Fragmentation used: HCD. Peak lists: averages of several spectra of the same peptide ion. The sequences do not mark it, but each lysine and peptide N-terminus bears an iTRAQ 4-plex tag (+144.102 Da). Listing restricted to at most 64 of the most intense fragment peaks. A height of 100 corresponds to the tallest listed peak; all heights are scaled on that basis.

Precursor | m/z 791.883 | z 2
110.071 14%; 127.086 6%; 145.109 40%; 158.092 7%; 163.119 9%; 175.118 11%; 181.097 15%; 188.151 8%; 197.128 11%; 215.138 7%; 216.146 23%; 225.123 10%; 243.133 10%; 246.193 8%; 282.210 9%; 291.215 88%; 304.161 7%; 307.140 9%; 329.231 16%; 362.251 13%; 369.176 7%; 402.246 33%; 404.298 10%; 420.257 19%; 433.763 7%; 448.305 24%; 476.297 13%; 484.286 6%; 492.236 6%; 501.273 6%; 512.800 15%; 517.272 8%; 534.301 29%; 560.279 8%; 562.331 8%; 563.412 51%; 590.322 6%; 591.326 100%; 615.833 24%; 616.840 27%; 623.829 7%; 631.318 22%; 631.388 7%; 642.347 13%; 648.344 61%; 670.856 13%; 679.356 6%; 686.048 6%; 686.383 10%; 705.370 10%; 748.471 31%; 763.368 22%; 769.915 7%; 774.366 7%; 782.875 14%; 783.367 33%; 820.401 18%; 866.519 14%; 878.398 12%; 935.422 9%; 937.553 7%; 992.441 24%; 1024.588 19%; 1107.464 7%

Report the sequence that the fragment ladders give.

The precursor ion (m/z 791.883, charge 2+) has a neutral mass of 1581.751 Da.

y series (read from the C-terminus; start 19.018, water plus a proton):
y1 291.215: +272.197 = K(+144.10)
y2 420.257: +129.042 = E
y3 534.301: +114.044 = N
y4 648.344: +114.043 = N
y5 763.368: +115.024 = D
y6 878.398: +115.030 = D
y7 992.441: +114.043 = N
y8 1107.464: +115.023 = D
Last y -> MH+ (whole peptide): 475.29 = an unread stretch

Here is the b series, read from the N-terminus and starting from a proton (1.007):
b1 216.146: +215.139 = A with the terminal +144.10
b2 329.231: +113.085 = L/I
b3 476.297: +147.066 = F
b4 591.326: +115.029 = D
b5 705.370: +114.044 = N
b6 820.401: +115.031 = D
b7 935.422: +115.021 = D

The assignment is ALFDNDDNNEK, and calculation gives its mass as 1581.751 Da. The masses do not tell L from I, so that choice is not read from the ladders.

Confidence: 0.99
Annotated peaks:
- 145.109: whole tag
- 188.151: a1
- 216.146: b1
- 291.215: y1
- 329.231: b2
- 402.246: y2-H2O
- 420.257: y2
- 448.305: a3
- 476.297: b3
- 517.272: y3-NH3
- 534.301: y3
- 591.326: b4
- 631.318: y4-NH3
- 648.344: y4
- 705.370: b5
- 763.368: y5
- 782.875: precursor-H2O 2+
- 783.367: precursor-NH3 2+
- 820.401: b6
- 878.398: y6
- 935.422: b7
- 992.441: y7
- 1107.464: y8